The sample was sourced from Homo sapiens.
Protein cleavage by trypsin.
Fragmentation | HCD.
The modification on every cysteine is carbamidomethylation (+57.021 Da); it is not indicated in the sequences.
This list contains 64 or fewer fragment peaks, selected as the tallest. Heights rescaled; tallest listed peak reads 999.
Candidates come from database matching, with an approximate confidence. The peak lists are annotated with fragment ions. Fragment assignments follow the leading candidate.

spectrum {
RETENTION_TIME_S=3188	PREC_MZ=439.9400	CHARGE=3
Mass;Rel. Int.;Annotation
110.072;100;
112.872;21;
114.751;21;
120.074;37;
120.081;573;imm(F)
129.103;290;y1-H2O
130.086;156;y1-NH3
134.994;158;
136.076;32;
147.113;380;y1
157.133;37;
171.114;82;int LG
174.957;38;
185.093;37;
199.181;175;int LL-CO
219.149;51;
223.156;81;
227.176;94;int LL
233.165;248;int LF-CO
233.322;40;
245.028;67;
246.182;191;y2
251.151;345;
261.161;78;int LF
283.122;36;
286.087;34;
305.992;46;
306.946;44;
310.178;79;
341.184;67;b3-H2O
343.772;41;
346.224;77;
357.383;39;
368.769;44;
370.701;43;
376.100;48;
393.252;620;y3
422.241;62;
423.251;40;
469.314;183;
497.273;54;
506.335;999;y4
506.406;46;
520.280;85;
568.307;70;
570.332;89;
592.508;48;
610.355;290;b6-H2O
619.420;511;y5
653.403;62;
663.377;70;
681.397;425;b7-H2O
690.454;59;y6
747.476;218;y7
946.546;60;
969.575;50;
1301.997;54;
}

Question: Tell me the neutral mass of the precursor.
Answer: (m/z − 1.00728) × 3 = 1316.798 Da.

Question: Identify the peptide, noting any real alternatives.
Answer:
- ETKVLGALLFVK - 90%

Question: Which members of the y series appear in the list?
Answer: y1, y2, y3, y4, y5, y6 and y7.

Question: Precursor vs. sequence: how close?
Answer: The m/z calculates to 439.9429, so the error is -6.5 ppm.

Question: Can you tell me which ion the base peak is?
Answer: The signal at m/z 506.335 corresponds to y4, namely the last 4 residues (LFVK), charge 1+.

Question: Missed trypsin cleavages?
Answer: Cleavage was missed after K3, for a total of 1.